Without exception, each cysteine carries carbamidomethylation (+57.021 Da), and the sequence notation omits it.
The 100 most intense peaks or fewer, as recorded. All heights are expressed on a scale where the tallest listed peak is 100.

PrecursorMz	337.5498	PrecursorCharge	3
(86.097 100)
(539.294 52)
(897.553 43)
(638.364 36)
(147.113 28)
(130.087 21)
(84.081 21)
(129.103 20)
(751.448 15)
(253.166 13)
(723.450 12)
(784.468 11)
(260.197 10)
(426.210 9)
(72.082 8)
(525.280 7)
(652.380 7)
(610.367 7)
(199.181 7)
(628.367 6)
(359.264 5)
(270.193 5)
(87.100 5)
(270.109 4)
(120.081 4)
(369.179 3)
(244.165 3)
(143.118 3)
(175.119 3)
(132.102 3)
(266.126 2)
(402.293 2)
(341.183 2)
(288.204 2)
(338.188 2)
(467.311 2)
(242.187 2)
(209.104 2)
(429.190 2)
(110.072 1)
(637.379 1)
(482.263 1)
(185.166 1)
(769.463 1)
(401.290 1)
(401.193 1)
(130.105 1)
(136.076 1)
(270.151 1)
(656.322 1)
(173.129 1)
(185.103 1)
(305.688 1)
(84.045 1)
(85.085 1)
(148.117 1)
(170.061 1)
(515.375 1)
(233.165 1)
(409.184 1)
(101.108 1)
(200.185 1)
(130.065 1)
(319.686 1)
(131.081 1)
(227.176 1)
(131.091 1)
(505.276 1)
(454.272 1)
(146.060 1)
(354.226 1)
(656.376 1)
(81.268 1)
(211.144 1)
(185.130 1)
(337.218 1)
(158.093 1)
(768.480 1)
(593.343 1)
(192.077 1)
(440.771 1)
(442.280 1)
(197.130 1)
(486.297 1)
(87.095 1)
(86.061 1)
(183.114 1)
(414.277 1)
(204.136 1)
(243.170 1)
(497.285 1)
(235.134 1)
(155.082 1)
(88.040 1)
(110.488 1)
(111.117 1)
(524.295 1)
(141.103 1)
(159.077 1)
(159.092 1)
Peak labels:
147.113 y1
260.197 y2
359.264 y3
628.367 y6
784.468 y7
897.553 y8
227.176 b2
652.380 b6
751.448 b7
129.103 y1-H2O
130.087 y1-NH3
242.187 y2-H2O
243.170 y2-NH3
440.771 y8-NH3^2
199.181 a2
723.450 a7
155.082 int. PG
270.109 int. PGD
270.193 int. IR
369.179 int. PGDV
426.210 int. RPGD
482.263 int. PGDVL
72.082 Imm-V
84.081 Imm-K-NH3
86.097 Imm-L/I
88.040 Imm-D
101.108 Imm-K
85.085 Imm-K-NH3+i
87.100 Imm-L/I+i
130.105 y1-H2O+i
131.091 y1-NH3+i
148.117 y1+i
200.185 a2+i
Ranking:
1. IIRPGDVLK (firm, 99%)
Molecular formula: C46H83N13O12
Precursor error: -0.8 ppm
Bond coverage: 6 of 8
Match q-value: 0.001
Organism: Verticillium dahliae
Precursor neutral mass: 1009.628 Da

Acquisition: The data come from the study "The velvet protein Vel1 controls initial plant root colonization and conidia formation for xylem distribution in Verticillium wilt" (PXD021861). The specimen is from Verticillium dahliae JR2. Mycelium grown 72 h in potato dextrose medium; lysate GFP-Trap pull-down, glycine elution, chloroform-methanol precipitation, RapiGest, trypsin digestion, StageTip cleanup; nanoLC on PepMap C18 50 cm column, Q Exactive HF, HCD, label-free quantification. Sample details: strain: JR2; material: mycelium; medium: potato dextrose medium; time: 72 h growth; extract: GFP-Trap affinity pull-down. Enzymatic digestion was performed using trypsin. The spectra were recorded on Q Exactive HF. The software merged each recognised isotope cluster into one peak at charge 1.